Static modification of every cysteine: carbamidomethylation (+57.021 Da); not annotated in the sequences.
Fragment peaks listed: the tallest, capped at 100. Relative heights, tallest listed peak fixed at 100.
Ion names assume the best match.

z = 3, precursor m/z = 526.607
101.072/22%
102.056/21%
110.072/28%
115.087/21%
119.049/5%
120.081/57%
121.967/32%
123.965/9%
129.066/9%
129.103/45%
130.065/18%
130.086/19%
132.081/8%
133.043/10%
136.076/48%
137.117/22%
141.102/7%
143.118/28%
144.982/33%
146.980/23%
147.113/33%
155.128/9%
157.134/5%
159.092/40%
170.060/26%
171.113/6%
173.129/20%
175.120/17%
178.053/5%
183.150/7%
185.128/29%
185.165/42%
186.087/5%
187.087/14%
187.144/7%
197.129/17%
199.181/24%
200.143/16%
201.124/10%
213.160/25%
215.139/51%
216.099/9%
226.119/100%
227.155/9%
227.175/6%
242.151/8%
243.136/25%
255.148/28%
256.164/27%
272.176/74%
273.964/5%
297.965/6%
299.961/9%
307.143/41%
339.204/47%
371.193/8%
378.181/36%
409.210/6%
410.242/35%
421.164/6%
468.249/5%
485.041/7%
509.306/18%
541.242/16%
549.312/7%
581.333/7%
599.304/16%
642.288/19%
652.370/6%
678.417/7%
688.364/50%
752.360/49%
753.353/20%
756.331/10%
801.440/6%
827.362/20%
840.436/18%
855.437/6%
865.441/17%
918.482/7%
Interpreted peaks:
y1 +K	147.11
y2 +C	307.14
y3 +A	378.18
y4 +Y	541.24
y5 +T	642.29
y6 +N	756.33
y7 +A	827.36
b2 +LE	243.14
b4 +PQ	468.25
b5 +I	581.33
b6 +A	652.37
y1-H2O	129.10
y1-NH3	130.09
a2	215.14
internal-AVA	242.15
internal-PQI	339.20
internal-PQIA	410.24
internal-PQIAV	509.31
imm. Q	101.07
imm. E	102.06
imm. C(cam)	133.04
imm. Y	136.08
Sequence: LEPQIAVANTYACK
Match probability: 0.99
Next best: nothing close
Mods: only the fixed ones
Chemical formula: C69H112N18O22S
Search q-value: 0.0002
From protein: Perilipin-2 (PLIN2, Q99541)
Order not fixed by the main ion series: L1-E2, P3-Q4

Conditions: The study looks for host proteins near annexin A3 (ANXA3) in hepatitis C virus-infected hepatoma cells, using BioID2 proximity labeling with SILAC quantification. ANXA3-BioID2 or BioID2-only cells, HCV-infected or uninfected, were biotin-labeled. Protease: trypsin. For these measurements the instrument was Q Exactive and fragmentation was done by HCD.